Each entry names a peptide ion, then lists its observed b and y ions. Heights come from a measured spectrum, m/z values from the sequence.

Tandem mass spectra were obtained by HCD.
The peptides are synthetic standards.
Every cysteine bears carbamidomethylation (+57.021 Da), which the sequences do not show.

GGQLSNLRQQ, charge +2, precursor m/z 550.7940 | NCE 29
115.0502;11 (b2)
147.0764;30 (y1)
243.1088;72 (b3)
275.1350;8 (y2)
329.6852;1 (y5(2+))
356.1928;12 (b4)
373.2012;1 (y6(2+))
429.7432;3 (y7(2+))
431.2361;42 (y3)
443.2249;6 (b5)
477.7594;3 (b9(2+))
493.7725;4 (y8(2+))
544.3202;35 (y4)
557.2678;2 (b6)
658.3631;43 (y5)
670.3519;3 (b7)
745.3951;100 (y6)
826.4530;14 (b8)
858.4792;45 (y7)
954.5115;8 (b9)

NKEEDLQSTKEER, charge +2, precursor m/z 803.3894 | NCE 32
175.1190;21 (y1)
243.1452;33 (b2)
304.1616;41 (y2)
372.1878;36 (b3)
433.2041;15 (y3)
501.2303;16 (b4)
616.2573;29 (b5)
662.3468;13 (y5)
682.3204;40 (y11(2+))
729.3414;13 (b6)
746.3679;43 (y12(2+))
749.3788;49 (y6)
877.4374;52 (y7)
990.5214;66 (y8)
1105.5483;45 (y9)
1234.5909;100 (y10)
1363.6335;94 (y11)

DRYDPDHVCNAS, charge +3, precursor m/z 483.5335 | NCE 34
106.0499;64 (y1)
177.0870;6 (y2)
272.1353;9 (b2)
275.6164;7 (b4(2+))
435.1987;14 (b3)
450.1858;100 (b7(2+))
450.1874;100 (y8(2+))
499.7200;46 (b8(2+))
550.2256;92 (b4)
550.2290;92 (y5)
579.7353;40 (b9(2+))
636.7567;40 (b10(2+))
672.2753;10 (b11(2+))
762.3053;45 (b6)
899.3642;20 (b7)
899.3676;20 (y8)
998.4326;7 (b8)